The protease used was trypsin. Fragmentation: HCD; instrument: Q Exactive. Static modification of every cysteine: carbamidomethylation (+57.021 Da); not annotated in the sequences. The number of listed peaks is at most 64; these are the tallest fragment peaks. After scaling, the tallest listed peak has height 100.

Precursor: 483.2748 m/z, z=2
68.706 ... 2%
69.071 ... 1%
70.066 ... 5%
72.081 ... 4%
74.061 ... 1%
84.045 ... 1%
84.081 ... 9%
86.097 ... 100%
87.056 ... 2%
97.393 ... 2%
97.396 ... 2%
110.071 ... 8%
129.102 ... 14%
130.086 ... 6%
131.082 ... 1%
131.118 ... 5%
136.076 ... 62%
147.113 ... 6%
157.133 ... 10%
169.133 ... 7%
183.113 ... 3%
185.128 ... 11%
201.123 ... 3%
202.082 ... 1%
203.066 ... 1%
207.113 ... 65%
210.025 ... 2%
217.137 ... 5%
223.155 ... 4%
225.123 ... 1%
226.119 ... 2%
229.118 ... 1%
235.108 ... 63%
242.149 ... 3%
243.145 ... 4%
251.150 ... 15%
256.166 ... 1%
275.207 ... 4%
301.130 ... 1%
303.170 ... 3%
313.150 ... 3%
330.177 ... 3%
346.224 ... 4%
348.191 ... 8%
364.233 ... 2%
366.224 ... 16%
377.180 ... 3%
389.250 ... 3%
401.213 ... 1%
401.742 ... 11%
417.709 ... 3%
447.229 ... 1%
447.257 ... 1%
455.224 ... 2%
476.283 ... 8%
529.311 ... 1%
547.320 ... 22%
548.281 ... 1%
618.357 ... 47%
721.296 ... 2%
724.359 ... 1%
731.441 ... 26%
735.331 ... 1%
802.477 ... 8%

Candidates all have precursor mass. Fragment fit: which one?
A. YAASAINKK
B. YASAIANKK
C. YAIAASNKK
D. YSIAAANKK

Answer: C
Series b and y, matched ions: 8 for A, 8 for B, 12 for C and 5 for D.

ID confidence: secure, 99%
Identified fragments: 86.097 [imm L/I], 207.113 [a2], 235.108 [b2], 136.076 [imm Y], 618.357 [y6], 731.441 [y7], 547.320 [y5], 366.224 [y7^2], 129.102 [y1-H2O], 185.128 [internal AI], 401.742 [y8^2], 157.133 [internal AI-CO], 84.081 [imm K-NH3], 476.283 [y4], 348.191 [b3], 802.477 [y8], 147.113 [y1], 130.086 [y1-NH3], 243.145 [internal NK], 275.207 [y2], 389.250 [y3], 330.177 [internal SNK], 87.056 [imm N], 256.166 [internal AIA], 401.213 [internal ASNK], 202.082 [internal SN], 529.311 [y5-H2O]